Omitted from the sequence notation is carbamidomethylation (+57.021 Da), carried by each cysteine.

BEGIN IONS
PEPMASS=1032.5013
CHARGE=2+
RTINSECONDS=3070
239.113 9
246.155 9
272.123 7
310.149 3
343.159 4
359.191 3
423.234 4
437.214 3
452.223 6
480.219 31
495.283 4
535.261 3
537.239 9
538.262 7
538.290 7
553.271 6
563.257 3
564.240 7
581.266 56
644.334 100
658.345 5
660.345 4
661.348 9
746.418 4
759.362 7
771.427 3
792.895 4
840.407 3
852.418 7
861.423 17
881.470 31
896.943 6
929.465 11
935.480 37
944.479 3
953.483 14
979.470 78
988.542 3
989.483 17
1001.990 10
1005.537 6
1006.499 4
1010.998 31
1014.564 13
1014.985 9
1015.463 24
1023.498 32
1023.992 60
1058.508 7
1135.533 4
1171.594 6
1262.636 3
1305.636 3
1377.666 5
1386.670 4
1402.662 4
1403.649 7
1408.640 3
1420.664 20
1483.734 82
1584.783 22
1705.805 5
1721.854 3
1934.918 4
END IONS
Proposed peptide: [+43.0058]-DLAHTPSQLEGLDPATEAR
Confidence in the match: near certain, 99%
Alternatives: none
Modifications: carbamylation on the N-terminus | Molecular formula: C86H138N26O33 | Calculated mass: 2062.9920 Da | Backbone bonds with an ion: 12 of 18 | Taxon: Homo sapiens | Neutral mass: 2062.988 Da | Stretches of unproven order: S7-Q8, G11-L12, P14-E17, A18-R19
Assignments:
- y6, 644.334
- y14, 1483.734
- p-NH3^2, 1023.992
- b5, 581.266
- p-H2O^2, 1023.498
- b4, 480.219
- y15, 1584.783
- b13, 1420.664
- y16^2, 861.423
- y18^2, 953.483
- y9, 929.465
- int. HT, 239.113
- y2, 246.155
- y16-H2O^2, 852.418
- b13-NH3, 1403.649
- y7, 759.362
- b2, 272.123
- y10, 1058.508
- a5, 553.271
- y17^2, 896.943
- a4, 452.223
- y11, 1171.594
- b13-H2O, 1402.662
- b9, 1006.499
- b10, 1135.533
- int. LAHT, 423.234
- y15^2, 792.895
- y13, 1386.670
- b3, 343.159
- b5-H2O, 563.257
- y18-H2O^2, 944.479
- b12, 1305.636
- y16, 1721.854
- int. AHT, 310.149

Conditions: Source species: Homo sapiens. Sample details: strain: BT-474; material: cultured breast cancer cells; extract: full proteome, hydrophilic strong anion exchange fractionation; fraction: 15. Digest: trypsin. Peptide fragmentation: HCD.